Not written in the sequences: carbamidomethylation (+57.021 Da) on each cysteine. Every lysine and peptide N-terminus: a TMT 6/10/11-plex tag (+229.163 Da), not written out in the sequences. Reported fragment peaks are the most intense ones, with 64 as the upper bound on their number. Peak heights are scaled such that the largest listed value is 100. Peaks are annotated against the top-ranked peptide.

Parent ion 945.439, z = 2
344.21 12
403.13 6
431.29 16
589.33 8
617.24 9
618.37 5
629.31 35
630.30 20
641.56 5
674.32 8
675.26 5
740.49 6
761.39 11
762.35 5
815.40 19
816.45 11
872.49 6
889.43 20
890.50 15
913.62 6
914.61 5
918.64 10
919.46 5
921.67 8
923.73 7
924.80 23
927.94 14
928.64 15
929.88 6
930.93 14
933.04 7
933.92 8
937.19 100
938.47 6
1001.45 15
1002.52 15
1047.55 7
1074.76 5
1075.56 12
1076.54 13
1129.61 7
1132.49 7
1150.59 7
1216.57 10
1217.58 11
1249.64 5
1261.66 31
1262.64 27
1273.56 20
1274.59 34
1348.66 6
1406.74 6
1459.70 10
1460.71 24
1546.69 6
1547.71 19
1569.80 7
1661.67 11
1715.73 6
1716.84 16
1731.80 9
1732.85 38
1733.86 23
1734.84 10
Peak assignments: 629.31 y5, 815.40 y7, 1001.45 y8, 1129.61 y9, 1216.57 y10, 1273.56 y11, 1459.70 y12, 1546.69 y13, 344.21 b1, 431.29 b2, 617.24 b3, 674.32 b4, 761.39 b5, 889.43 b6, 1075.56 b7, 1132.49 b8, 1261.66 b9, 1348.66 b10, 1715.73 b13, 872.49 b6-NH3, 403.13 a2, 589.33 a3, 1047.55 a7, 762.35 b5 iso1, 816.45 y7 iso1, 1262.64 b9 iso1
Peptide: NSWGSQWGESGYFR
Estimated confidence: high
Close rivals: nothing close
Modifications: only the fixed ones
Molecular formula: C83[13C]4H117N22[15N]O25
Calculated mass: 1888.8696 Da
Intensity explained: 38%
Backbone bonds with an ion: 11 of 13
Protein match: Dipeptidyl peptidase 1 (Ctsc, P80067)
Protein's organism: Rattus norvegicus
Neutral mass: 1888.863 Da

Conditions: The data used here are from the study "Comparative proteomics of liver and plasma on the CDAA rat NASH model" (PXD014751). Sample species: Rattus norvegicus. Sample conditions: strain: Han Wistar (RjHan:WI); time: 12 weeks on diet; diet: CDAA and CSAA animals mixed in one TMT plex. Proteolysis: trypsin. MS2 spectra: CID, acquired on Orbitrap Fusion Lumos. MS2 resolution: low (0.5 m/z tolerance).